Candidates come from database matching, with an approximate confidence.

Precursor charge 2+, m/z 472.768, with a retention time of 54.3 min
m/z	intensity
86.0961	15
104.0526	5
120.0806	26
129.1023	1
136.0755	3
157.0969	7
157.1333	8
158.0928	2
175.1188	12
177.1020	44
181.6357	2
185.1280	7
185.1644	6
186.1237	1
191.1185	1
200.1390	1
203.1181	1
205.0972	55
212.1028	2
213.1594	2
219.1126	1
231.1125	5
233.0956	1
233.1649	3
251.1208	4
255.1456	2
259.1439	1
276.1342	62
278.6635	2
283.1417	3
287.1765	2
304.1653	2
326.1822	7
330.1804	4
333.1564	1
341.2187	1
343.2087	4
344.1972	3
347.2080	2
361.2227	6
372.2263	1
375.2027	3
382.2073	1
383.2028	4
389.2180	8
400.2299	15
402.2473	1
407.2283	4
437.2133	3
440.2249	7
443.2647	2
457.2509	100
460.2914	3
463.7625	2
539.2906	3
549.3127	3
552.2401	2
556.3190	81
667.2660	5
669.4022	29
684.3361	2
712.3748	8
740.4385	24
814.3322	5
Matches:
1) GFALVGGPAR: high
Modified residues: none; Chemical formula: C43H69N13O11; Explained intensity: 86%; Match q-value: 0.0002; Peptide ends: one end was not made by the enzyme
Peak annotations:
86.0961	15	immonium L/I
104.0526	5	unassigned
120.0806	26	immonium F
129.1023	1	internal-VG-CO
136.0755	3	unassigned
157.0969	7	internal-VG
157.1333	8	internal-AL-CO
158.0928	2	y1-NH3
175.1188	12	y1
177.1020	44	a2
181.6357	2	unassigned
185.1280	7	internal-AL
185.1644	6	internal-LV-CO
186.1237	1	unassigned
191.1185	1	internal-FA-CO
200.1390	1	unassigned
203.1181	1	unassigned
205.0972	55	b2
212.1028	2	internal-GGP
213.1594	2	internal-LV
219.1126	1	internal-FA
231.1125	5	unassigned
233.0956	1	unassigned
233.1649	3	unassigned
251.1208	4	unassigned
255.1456	2	unassigned
259.1439	1	unassigned
276.1342	62	b3
278.6635	2	y6^2
283.1417	3	internal-GGPA
287.1765	2	unassigned
304.1653	2	unassigned
326.1822	7	y3-NH3
330.1804	4	unassigned
333.1564	1	unassigned
341.2187	1	internal-ALVG
343.2087	4	y3
344.1972	3	unassigned
347.2080	2	unassigned
361.2227	6	a4
372.2263	1	unassigned
375.2027	3	unassigned
382.2073	1	unassigned
383.2028	4	y4-NH3
389.2180	8	b4
400.2299	15	y4
402.2473	1	unassigned
407.2283	4	unassigned
437.2133	3	unassigned
440.2249	7	y5-NH3
443.2647	2	unassigned
457.2509	100	y5
460.2914	3	unassigned
463.7625	2	precursor-H2O^2
539.2906	3	y6-NH3
549.3127	3	unassigned
552.2401	2	unassigned
556.3190	81	y6
667.2660	5	unassigned
669.4022	29	y7
684.3361	2	unassigned
712.3748	8	unassigned
740.4385	24	y8
814.3322	5	unassigned

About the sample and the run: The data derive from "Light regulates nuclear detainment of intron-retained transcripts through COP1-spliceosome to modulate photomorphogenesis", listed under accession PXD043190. The material is from Arabidopsis thaliana. The peptides come from proteins digested with trypsin. Instrument = Orbitrap Fusion; fragmentation = HCD.